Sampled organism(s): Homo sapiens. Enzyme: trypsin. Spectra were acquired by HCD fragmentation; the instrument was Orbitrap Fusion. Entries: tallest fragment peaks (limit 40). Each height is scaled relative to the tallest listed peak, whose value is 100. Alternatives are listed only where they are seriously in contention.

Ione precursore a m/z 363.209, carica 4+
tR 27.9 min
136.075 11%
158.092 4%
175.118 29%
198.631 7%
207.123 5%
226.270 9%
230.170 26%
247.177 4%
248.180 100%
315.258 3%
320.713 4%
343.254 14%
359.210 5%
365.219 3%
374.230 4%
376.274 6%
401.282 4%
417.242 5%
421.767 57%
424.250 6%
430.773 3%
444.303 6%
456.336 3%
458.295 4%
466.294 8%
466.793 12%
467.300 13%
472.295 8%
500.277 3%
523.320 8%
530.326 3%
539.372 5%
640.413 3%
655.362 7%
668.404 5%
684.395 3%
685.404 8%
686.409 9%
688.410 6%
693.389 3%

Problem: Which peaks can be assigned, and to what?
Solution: {"175.118": "y1", "417.242": "y3", "530.326": "y4", "693.389": "y5", "424.250": "b2", "523.320": "b3", "158.092": "y1-17", "136.075": "imm Y", "230.170": "tag ion"}

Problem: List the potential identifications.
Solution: [+229.1629]-GHVPHYLLER (confidence 0.99)